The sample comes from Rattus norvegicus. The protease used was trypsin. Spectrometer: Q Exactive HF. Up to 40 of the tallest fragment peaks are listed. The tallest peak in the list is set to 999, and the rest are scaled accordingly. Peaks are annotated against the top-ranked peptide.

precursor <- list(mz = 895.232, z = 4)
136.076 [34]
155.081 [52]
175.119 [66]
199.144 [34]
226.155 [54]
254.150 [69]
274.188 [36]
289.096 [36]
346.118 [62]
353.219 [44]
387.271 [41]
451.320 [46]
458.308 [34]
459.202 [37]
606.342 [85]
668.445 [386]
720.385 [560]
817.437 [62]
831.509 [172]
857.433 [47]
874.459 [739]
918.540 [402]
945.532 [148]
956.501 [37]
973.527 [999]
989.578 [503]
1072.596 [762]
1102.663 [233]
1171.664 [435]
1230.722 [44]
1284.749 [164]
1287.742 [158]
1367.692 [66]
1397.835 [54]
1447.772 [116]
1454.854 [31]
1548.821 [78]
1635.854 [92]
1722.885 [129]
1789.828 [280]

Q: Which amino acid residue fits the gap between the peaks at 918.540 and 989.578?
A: The spacing comes out at 71.038. That corresponds to alanine (A), residue mass 71.037.

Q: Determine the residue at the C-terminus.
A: Arginine, R.

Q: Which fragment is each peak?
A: y_1+ +R = 175.12; y_2+ +V = 274.19; y_3+ +L = 387.27; y_4+ +A = 458.31; y_6+ +PL = 668.45; y_7+ +Y = 831.51; y_8+ +S = 918.54; y_9+ +A = 989.58; y_10+ +L = 1102.66; y_11+ +Q = 1230.72; y_12+ +G = 1287.74; y_13+ +C(cam) = 1447.77; y_14+ +T = 1548.82; y_15+ +S = 1635.85; y_16+ +S = 1722.89; b_3+ +(tmtpro)-DSV = 606.34; b_4+ +N = 720.39; b_5+ +P = 817.44; b_6+ +G = 874.46; b_7+ +V = 973.53; b_8+ +V = 1072.60; b_9+ +V = 1171.66; b_10+ +L = 1284.75; b_11+ +L = 1397.84; b_12+ +G = 1454.85; b_6-NH3+ = 857.43; b_7-NH3+ = 956.50; a_7+ = 945.53; int PG = 155.08; int VV = 199.14; int PGV = 254.15; int C(cam)GA = 289.10; int C(cam)GQ = 346.12; int PGVV = 353.22; int C(cam)GQL = 459.20; imm(Y) = 136.08

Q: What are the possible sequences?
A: (tmtpro)-DSVNPGVVVLLGC(cam)GALSSTC(cam)GQLASYPLALVR (confidence 99%)

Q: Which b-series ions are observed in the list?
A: b3, b4, b5, b6, b7, b8, b9, b10, b11 and b12.

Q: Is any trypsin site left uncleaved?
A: No missed cleavages.